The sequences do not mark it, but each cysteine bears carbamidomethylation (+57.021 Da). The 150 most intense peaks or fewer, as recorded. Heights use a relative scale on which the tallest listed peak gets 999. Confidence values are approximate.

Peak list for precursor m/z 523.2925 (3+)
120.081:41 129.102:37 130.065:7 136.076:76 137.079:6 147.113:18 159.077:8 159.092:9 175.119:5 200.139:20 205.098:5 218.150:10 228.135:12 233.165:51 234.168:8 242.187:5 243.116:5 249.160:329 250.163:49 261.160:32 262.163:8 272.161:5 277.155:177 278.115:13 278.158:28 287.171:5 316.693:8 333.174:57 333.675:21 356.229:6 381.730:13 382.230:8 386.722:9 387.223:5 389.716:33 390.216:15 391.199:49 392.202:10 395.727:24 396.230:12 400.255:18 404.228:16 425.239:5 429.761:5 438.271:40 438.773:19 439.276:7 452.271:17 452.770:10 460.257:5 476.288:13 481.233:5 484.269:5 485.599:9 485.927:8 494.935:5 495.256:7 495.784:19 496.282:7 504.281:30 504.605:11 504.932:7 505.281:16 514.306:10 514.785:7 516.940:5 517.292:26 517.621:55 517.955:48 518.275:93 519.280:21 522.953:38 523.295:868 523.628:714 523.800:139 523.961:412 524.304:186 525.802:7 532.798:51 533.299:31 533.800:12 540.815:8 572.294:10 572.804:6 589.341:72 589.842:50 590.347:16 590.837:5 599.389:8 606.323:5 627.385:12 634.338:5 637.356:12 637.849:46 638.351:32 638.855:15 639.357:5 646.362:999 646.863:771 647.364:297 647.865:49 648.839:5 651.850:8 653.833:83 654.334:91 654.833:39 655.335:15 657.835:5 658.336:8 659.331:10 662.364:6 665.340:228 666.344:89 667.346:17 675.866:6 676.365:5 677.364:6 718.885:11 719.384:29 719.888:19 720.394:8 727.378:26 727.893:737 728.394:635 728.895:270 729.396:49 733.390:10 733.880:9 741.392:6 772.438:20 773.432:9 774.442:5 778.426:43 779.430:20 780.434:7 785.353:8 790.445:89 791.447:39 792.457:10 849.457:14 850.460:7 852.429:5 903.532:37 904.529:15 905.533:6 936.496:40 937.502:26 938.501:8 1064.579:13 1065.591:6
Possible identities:
  IYNIKSAIFNWAK 99%
Modified residues: none; Formula: C76H114N18O18; Calculated monoisotopic mass: 1566.8558 Da; Mass error: -0.1 ppm; Explained intensity: 90%
Fragment assignments:
* 646.362 = y11^2
* 523.295 = p^3
* 646.863 = y11^2+i
* 727.893 = y12^2
* 523.628 = p^3+i
* 728.394 = y12^2+i
* 523.961 = p^3+2i
* 249.160 = a2
* 647.364 = y11^2+2i
* 728.895 = y12^2+2i
* 665.340 = y5
* 277.155 = b2
* 518.275 = y4
* 790.445 = b7
* 666.344 = y5+i
* 136.076 = imm(Y)
* 589.341 = y10^2
* 333.174 = y5^2
* 517.621 = p-17^3
* 233.165 = IF-28 internal
* 532.798 = y9^2
* 589.842 = y10^2+i
* 250.163 = a2+i
* 391.199 = b3
* 647.865 = y11^2+3i
* 729.396 = y12^2+3i
* 517.955 = p-17^3+i
* 637.849 = y11-17^2
* 778.426 = y6
* 120.081 = imm(F)
* 936.496 = y8
* 791.447 = b7+i
* 129.102 = y1-18
* 903.532 = b8
* 389.716 = y6^2
* 261.160 = IF internal
* 638.351 = y11-17^2+i
* 533.299 = y9^2+i
* 504.281 = b4
* 719.384 = y12-17^2
* 278.158 = b2+i
* 517.292 = p-18^3
* 937.502 = y8+i
* 395.727 = b7^2
* 333.675 = y5^2+i
* 519.280 = y4+i
* 772.438 = b7-18
* 779.430 = y6+i
* 200.139 = y2-18
* 719.888 = y12-17^2+i
* 400.255 = IKSA internal
* 147.113 = y1
* 452.271 = b8^2
* 667.346 = y5+2i
* 404.228 = y3
* 590.347 = y10^2+2i
* 505.281 = b4+i
* 390.216 = y6^2+i
* 904.529 = b8+i
* 638.855 = y11-17^2+2i
* 849.457 = y7
* 1064.579 = y9
* 476.288 = a4
* 278.115 = YN internal
* 533.800 = y9^2+2i
* 228.135 = NI internal
* 637.356 = y11-18^2
* 396.230 = b7^2+i
* 718.885 = y12-18^2
* 452.770 = b8^2+i
* 218.150 = y2
* 792.457 = b7+2i
* 392.202 = b3+i
* 386.722 = b7-18^2
* 159.092 = imm(W)
* 485.599 = y12^3
* 720.394 = y12-17^2+2i
* 159.077 = SA internal
* 234.168 = IF-28 internal+i
* 938.501 = y8+2i
* 262.163 = IF internal+i
* 316.693 = b5^2
* 525.802 = b9^2
* 850.460 = y7+i
* 780.434 = y6+2i
* 675.866 = b11^2
* 905.533 = b8+2i
* 137.079 = imm(Y)+i
* 1065.591 = y9+i
* 356.229 = NIK internal
* 425.239 = y7^2
* 287.171 = KSA internal
* 639.357 = y11-17^2+3i
* 242.187 = IK internal
* 676.365 = b11^2+i
* 272.161 = SAI internal
* 387.223 = b7-18^2+i

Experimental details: Conditions of this sample: run type: standard. Fragmented using HCD. The sample consists of synthetic peptides.